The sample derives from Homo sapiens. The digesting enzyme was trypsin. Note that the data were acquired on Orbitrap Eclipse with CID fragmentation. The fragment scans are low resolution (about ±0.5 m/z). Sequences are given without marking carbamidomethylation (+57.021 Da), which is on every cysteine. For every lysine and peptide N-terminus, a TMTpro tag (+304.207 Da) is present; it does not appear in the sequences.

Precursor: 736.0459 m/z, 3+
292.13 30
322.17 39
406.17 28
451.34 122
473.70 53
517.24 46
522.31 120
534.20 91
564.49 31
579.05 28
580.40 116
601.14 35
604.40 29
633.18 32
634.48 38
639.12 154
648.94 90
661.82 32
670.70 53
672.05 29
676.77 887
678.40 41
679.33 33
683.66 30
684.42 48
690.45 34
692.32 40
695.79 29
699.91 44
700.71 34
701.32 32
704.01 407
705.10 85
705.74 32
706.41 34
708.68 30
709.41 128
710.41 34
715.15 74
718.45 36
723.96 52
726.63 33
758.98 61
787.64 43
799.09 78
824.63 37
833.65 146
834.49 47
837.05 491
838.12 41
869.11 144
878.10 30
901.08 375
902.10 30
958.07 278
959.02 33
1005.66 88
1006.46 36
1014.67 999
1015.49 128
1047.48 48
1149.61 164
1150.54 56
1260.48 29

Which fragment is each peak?
y2 at 292.13 | y3 at 406.17 | y4 at 534.20 | y5 at 633.18 | y6 at 690.45 | y9 at 1047.48 | y11 at 1260.48 | b3 at 604.40 | b5 at 833.65 | b8 2+ at 580.40 | b9 2+ at 648.94 | b11 2+ at 758.98 | b12 2+ at 787.64 | b13 2+ at 837.05 | b14 2+ at 901.08 | b15 2+ at 958.07 | b16 2+ at 1014.67 | b16-H2O 2+ at 1005.66 | b5 isotope at 834.49

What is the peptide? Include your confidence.
DALTQINVHYGGVQNLC
Probability: 99%

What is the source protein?
Plasma membrane calcium-transporting ATPase 4 (ATP2B4, P23634), residues 39 to 55.

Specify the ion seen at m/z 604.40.
The peak at m/z 604.40 is b3: the first 3 residues (DAL), charge 1+.